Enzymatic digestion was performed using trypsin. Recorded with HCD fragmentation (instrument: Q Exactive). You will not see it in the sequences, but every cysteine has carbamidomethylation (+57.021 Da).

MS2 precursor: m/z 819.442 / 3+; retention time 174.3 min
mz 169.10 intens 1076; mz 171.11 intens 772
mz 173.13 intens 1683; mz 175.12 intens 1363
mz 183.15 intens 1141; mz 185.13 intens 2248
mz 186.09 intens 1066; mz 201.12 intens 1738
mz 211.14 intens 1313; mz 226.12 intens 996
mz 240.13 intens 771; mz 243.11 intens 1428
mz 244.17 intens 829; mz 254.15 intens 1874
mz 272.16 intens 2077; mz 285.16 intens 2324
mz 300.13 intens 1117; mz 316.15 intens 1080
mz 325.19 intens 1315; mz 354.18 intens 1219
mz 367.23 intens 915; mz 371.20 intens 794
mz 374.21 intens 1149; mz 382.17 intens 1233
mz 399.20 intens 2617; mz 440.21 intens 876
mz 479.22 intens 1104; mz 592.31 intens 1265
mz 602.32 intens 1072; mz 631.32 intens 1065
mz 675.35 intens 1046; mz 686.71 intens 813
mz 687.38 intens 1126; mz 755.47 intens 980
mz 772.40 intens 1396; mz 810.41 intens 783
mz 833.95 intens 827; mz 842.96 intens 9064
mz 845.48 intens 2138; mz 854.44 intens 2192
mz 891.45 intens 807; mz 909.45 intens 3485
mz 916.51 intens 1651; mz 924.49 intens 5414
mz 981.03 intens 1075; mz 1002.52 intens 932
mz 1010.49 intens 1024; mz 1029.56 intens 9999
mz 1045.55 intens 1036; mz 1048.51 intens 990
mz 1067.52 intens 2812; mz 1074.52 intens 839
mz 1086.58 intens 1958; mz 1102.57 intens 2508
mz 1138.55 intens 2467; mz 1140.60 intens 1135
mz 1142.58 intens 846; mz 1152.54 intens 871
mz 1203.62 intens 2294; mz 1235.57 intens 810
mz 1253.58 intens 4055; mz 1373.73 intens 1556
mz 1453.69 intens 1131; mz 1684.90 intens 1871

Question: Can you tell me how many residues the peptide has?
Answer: 24 residues long.

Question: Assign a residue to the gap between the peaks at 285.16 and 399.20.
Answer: The separation is 114.04, consistent with asparagine (N) at residue mass 114.04.

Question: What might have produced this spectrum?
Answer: VGQNPIYPTLGLTGEAGEVADKVK
Conf.: almost certain, 99%

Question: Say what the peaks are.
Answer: 1029.56 = y20^2; 842.96 = y17^2; 924.49 = y18^2; 399.20 = b4; 1102.57 = y11; 285.16 = b3; 1203.62 = y12; 845.48 = y8; 272.16 = y5-NH3^2; 1086.58 = y21^2; 1684.90 = y17; 916.51 = y9; 1373.73 = y14; 243.11 = int(QN); 772.40 = b7; 325.19 = int(NPI); 211.14 = int(PI); 592.31 = b6-NH3; 382.17 = b4-NH3; 374.21 = int(PIY); 183.15 = int(PI-CO); 1140.60 = b11; 687.38 = y14^2; 300.13 = int(GQN); 479.22 = b5-NH3; 981.03 = y19^2; 602.32 = y12^2; 186.09 = int(GQ); 1045.55 = y10; 833.95 = y17-H2O^2; 371.20 = a4; 171.11 = int(LG)

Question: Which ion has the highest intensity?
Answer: The signal at m/z 1029.56 is annotated y20^2: the last 20 residues (PIYPTLGLTGEAGEVADKVK), charge 2+.

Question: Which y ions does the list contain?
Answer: y8, y9, y10, y11, y12, y14, y17, y18, y19, y20 and y21.